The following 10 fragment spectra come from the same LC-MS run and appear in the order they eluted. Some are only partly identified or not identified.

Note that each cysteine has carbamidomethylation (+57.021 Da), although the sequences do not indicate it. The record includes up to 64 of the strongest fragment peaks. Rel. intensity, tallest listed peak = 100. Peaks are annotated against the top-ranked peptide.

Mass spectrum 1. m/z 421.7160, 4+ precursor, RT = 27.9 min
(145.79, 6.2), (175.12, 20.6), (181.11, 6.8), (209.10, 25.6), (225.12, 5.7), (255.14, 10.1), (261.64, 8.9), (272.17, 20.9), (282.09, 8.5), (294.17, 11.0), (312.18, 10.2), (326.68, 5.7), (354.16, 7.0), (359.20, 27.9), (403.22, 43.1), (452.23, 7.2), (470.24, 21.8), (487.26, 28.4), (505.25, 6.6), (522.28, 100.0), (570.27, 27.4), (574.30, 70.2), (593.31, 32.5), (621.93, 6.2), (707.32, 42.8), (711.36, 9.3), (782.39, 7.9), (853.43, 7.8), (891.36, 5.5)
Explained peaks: y1 175.12, int AH-28 181.11, int AH 209.10, y2-17 255.14, b4^2+ 261.64, y2 272.17, b2 294.17, y3 359.20, y4-17 470.24, y4 487.26, b4-17 505.25, b4 522.28, y5 574.30, b5 593.31, y6 711.36, y7 782.39, y8 853.43
Likeliest peptide: RHLDAHTAAHSQSPR
Match probability: 0.99
Could also be: none
Mods: none
Calculated monoisotopic mass: 1682.8349 Da
Error: -0.0 ppm
Neutral mass: 1682.835 Da

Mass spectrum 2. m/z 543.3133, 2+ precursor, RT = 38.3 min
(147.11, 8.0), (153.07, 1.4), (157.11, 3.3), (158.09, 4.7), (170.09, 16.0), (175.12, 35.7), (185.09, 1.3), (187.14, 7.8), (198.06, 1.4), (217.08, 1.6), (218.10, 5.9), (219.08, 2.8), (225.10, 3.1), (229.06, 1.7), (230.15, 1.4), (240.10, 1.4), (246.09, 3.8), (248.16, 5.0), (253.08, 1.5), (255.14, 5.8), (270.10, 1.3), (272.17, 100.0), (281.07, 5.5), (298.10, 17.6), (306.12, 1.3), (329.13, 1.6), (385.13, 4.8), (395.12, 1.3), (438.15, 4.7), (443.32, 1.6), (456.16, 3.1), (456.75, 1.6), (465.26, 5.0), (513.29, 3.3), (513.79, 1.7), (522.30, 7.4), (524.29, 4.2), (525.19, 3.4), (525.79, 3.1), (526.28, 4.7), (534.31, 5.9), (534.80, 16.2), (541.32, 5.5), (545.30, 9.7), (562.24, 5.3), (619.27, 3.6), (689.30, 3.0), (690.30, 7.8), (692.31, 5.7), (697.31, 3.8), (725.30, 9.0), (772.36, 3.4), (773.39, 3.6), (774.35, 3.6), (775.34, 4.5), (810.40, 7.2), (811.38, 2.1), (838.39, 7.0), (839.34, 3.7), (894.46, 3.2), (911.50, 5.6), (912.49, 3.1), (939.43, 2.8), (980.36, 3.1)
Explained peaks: y1-18 157.11, y1-17 158.09, y1 175.12, y7-17^2+ 456.75, y7^2+ 465.26, b4-17 524.29, parent-18^2+ 534.31, parent-17^2+ 534.80, b4 541.32, y4 545.30, b7-17 894.46, b7 911.50, y7-17 912.49
Likeliest peptide: RRLDQLER
Match probability: 0.90
Could also be: none
Mods: none
Calculated monoisotopic mass: 1084.6101 Da
Error: +1.8 ppm
Neutral mass: 1084.612 Da

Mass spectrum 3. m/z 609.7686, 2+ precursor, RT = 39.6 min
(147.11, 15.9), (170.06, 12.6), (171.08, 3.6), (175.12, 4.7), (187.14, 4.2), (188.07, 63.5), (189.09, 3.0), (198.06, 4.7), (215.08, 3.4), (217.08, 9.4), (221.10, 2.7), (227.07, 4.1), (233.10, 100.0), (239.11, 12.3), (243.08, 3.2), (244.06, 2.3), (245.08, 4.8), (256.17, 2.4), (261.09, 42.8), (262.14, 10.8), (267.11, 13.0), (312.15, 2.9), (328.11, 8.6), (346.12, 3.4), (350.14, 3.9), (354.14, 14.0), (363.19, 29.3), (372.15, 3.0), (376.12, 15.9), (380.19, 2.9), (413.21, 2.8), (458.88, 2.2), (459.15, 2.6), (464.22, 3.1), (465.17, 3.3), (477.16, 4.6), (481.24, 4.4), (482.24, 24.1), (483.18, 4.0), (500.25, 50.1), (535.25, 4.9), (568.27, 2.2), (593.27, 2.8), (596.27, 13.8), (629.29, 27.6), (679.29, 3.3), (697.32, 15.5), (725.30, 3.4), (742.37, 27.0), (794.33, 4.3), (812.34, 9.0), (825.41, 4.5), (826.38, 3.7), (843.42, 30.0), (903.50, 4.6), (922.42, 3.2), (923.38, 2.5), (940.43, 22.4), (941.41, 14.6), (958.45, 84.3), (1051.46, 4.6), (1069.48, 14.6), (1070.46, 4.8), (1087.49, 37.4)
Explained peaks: y1 147.11, int DT-28 189.09, int DT 217.08, int HT-18 221.10, int ED-18 227.07, a2 233.10, int HT 239.11, b2-18 243.08, int ED 245.08, b2 261.09, y2 262.14, int EH 267.11, int EDT-18 328.11, int EDT 346.12, int HTD 354.14, y3 363.19, b3 376.12, int LEH 380.19, y7-18^2+ 413.21, b4 477.16, int TLEH 481.24, y4-18 482.24, int EHTD 483.18, y4 500.25, y9-18^2+ 535.25, y5 629.29, y6 742.37, y7-18 825.41, y7 843.42, y8-18 940.43, y8-17 941.41, y8 958.45, y9-18 1069.48, y9-17 1070.46, y9 1087.49
Likeliest peptide: MEDTLEHTDK
Match probability: 0.99
Could also be: none
Mods: none
Calculated monoisotopic mass: 1217.5234 Da
Error: -0.6 ppm
Neutral mass: 1217.523 Da

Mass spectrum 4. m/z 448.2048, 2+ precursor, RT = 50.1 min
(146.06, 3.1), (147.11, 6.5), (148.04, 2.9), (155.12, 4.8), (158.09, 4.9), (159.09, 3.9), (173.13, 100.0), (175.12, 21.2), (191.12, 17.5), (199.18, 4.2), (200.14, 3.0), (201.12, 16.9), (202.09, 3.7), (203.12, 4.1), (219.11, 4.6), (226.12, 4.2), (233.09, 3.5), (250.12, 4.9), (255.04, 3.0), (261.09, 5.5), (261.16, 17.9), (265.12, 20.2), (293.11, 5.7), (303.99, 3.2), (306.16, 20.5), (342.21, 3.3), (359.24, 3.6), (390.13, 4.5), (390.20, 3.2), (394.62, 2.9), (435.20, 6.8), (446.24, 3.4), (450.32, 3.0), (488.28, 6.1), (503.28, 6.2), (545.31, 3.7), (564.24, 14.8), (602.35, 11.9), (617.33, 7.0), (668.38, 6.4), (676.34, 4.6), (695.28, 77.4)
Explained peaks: y1-17 158.09, a2 173.13, y1 175.12, b2 201.12, int ME-28 233.09, int ME 261.09, y2 306.16, int MEE 390.13, y3 435.20, y4 564.24, y5 695.28
Likeliest peptide: TVMEEMR
Match probability: 0.99
Could also be: none
Mods: none
Calculated monoisotopic mass: 894.3939 Da
Error: +1.3 ppm
Neutral mass: 894.395 Da

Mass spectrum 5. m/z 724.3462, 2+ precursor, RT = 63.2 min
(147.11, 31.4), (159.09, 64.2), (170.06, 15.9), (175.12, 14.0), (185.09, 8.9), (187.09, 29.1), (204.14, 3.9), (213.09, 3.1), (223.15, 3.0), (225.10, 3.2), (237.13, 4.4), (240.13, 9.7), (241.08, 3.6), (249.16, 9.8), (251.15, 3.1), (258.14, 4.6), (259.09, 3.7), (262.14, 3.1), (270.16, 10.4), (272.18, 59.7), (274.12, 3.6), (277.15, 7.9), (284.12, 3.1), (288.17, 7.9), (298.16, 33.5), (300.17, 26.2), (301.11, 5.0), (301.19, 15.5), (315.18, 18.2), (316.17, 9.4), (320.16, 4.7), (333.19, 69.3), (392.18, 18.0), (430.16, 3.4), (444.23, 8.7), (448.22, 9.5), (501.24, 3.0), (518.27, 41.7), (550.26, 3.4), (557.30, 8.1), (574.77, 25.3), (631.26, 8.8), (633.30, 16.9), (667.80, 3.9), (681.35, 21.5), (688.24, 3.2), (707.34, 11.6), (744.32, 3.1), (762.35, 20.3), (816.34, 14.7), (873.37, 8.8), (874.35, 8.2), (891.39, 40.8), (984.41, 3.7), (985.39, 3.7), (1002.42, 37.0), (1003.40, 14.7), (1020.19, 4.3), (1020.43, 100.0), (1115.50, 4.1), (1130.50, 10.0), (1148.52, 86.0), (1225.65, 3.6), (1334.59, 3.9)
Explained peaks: y1 147.11, imm. W 159.09, int KE-18 240.13, int EE-18 241.08, int KE 258.14, int EE 259.09, a2 272.18, b2 300.17, int DGQ 301.11, y2-18 315.18, y2-17 316.17, y2 333.19, int EDGQ 430.16, y3-17 444.23, y4-17 501.24, y4 518.27, b4 557.30, y9^2+ 574.77, y5 633.30, y10^2+ 667.80, y6 762.35, y7-18 873.37, y7-17 874.35, y7 891.39, y8-18 1002.42, y8-17 1003.40, y8 1020.43, b9 1115.50, y9-18 1130.50, y9 1148.52, y10 1334.59
Likeliest peptide: LWKEEEDGQWK
Match probability: 0.99
Could also be: none
Mods: none
Calculated monoisotopic mass: 1446.6779 Da
Error: -0.1 ppm
Neutral mass: 1446.678 Da

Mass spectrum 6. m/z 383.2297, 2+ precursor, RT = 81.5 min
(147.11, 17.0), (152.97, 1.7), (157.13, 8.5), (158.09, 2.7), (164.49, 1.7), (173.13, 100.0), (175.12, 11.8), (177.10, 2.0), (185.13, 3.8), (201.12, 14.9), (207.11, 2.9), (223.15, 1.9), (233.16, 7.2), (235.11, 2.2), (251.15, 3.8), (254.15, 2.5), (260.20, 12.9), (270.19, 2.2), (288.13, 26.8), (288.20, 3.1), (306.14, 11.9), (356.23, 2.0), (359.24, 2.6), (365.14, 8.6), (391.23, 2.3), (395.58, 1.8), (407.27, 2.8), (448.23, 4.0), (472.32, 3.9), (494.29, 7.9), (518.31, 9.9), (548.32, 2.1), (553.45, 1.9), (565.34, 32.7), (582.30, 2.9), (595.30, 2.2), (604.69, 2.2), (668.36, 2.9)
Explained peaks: y1 147.11, int LA-28 157.13, a2 173.13, int LA 185.13, b2 201.12, int SF-28 207.11, int SF 235.11, b3-18 254.15, y2 260.20, int ASF-18 288.13, int ASF 306.14, y3 407.27, y4 494.29, y5 565.34
Likeliest peptide: SLASFIK
Match probability: 0.70
Could also be: SLASFLK, probability 0.30
Mass alone cannot separate the I and L versions.
Neutral mass: 764.445 Da

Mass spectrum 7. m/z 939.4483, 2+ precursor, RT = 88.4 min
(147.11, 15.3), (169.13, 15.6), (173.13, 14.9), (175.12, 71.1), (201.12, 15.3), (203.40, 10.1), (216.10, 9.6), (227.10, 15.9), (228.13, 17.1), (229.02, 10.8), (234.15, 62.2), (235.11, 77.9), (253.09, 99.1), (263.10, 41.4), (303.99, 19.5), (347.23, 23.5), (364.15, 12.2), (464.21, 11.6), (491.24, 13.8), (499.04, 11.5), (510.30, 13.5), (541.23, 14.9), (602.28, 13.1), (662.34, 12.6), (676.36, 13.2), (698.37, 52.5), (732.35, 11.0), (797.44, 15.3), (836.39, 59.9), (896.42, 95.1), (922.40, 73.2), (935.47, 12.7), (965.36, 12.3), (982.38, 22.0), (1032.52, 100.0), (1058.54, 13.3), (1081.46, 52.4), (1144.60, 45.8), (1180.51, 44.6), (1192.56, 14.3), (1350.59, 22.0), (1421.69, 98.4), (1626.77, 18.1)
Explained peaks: y1 147.11, y2 234.15, b2 253.09, y3 347.23, y4 510.30, b10^2+ 541.23, y6 698.37, y7 797.44, b9-17 965.36, b9 982.38, b10 1081.46, b11 1180.51, b13-18 1350.59, b15-18 1626.77
Likeliest peptide: HDSGDQDINVVSTYISK
Match probability: 0.99
Could also be: none
Mods: none
Calculated monoisotopic mass: 1876.8803 Da
Error: +0.9 ppm
Neutral mass: 1876.882 Da

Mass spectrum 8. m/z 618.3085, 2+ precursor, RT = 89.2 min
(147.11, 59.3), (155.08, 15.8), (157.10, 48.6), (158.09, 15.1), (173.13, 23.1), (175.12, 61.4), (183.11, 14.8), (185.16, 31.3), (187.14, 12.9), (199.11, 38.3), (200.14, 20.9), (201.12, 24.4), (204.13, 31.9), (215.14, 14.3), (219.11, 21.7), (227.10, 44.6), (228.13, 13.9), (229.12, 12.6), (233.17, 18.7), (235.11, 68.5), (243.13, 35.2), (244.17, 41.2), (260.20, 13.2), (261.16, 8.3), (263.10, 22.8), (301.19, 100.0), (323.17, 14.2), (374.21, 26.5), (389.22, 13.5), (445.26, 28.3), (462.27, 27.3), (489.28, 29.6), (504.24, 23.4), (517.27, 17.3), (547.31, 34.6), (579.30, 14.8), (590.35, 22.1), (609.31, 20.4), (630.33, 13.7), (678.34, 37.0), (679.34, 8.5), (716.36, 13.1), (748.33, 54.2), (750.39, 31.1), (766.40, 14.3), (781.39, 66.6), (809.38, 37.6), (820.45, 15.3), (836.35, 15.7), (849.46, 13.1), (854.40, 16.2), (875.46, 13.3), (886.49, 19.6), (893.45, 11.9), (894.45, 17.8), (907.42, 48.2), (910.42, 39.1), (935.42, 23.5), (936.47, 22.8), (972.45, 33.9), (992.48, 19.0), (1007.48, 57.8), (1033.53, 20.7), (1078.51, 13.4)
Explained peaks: y1-17 158.09, y1 175.12, a2 233.17, b2 261.16, b3 389.22, parent-18^2+ 609.31, y6 748.33
Likeliest peptide: LFQVPEEMSR
Match probability: 0.90
Could also be: none
Mods: none
Calculated monoisotopic mass: 1234.6016 Da
Error: +0.7 ppm
Neutral mass: 1234.602 Da

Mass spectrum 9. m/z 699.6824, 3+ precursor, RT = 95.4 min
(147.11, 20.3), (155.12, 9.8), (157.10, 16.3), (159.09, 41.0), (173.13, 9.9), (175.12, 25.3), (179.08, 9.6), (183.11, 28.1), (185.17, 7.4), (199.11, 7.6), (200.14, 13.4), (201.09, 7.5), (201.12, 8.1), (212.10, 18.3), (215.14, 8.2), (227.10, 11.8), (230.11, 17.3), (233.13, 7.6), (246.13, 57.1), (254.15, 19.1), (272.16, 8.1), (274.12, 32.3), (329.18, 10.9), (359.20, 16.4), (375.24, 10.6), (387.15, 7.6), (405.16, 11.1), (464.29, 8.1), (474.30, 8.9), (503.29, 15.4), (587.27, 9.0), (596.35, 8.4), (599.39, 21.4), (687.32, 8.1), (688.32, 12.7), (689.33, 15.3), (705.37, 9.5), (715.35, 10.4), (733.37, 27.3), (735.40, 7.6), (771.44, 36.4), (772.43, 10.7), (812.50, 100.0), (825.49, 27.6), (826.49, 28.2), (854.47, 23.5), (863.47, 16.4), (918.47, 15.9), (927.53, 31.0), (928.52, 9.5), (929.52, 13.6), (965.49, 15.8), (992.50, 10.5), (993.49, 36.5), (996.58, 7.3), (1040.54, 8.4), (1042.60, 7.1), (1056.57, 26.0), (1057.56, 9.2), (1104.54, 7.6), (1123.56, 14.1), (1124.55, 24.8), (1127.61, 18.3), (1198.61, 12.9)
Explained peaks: imm. W 159.09, y1 175.12, y3 375.24, y4 474.30, a7 705.37, b7-18 715.35, b7 733.37, y7 771.44, y8-64 854.47, y8 918.47, a9 965.49, b9 993.49, y9 1104.54
Likeliest peptide: RSTMVGTPYWM[Oxidation]APEVVTR
Match probability: 0.90
Could also be: none
Mods: oxidation on M11
Calculated monoisotopic mass: 2096.0183 Da
Error: +3.4 ppm
Neutral mass: 2096.025 Da

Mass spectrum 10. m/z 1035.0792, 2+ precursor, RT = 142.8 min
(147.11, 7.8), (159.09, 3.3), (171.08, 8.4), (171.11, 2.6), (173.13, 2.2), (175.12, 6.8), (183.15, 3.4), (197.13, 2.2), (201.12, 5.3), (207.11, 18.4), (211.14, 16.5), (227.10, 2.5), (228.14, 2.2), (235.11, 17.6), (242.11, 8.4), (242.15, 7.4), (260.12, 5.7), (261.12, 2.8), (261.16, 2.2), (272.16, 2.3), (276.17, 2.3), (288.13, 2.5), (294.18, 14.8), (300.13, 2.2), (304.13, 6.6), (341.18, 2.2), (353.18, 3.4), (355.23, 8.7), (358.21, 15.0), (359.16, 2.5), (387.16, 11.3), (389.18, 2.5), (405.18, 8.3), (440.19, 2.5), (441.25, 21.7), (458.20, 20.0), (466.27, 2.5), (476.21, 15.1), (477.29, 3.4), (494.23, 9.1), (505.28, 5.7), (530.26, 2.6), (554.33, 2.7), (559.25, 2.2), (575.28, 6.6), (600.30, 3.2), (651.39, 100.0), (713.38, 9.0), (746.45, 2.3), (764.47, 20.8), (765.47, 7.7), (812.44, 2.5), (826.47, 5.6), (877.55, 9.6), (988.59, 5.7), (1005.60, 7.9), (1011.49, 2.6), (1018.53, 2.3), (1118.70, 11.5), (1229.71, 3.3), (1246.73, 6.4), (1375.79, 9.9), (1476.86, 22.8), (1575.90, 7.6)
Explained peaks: y1 147.11, int AV 171.11, int VT-28 173.13, int LP-28 183.15, int VT 201.12, a2 207.11, int LP 211.14, b2 235.11, int STA-18 242.11, int QL 242.15, int STA 260.12, int LF 261.16, y2-18 276.17, y2 294.18, b3-18 304.13, int LQL 355.23, int PLF 358.21, int TEQ 359.16, b4-18 405.18, y3 441.25, b5-18 476.21, b5 494.23, int PLFF 505.28, y4 554.33, b6-18 575.28, y5 651.39, y6 764.47, y7 877.55, y8-17 988.59, y8 1005.60, y9 1118.70, y10-17 1229.71, y10 1246.73, y11 1375.79, y12 1476.86, y13 1575.90
Likeliest peptide: SFSTAVTEQLQLLPLFFK
Match probability: 0.90
Could also be: none
Mods: none
Calculated monoisotopic mass: 2068.1245 Da
Error: +9.4 ppm
Neutral mass: 2068.144 Da

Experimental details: The material is from Homo sapiens. Sample conditions: material: primary meningeal cells; extract: tryptic digest, total proteome. The protease here was trypsin. Instrument = Q Exactive HF.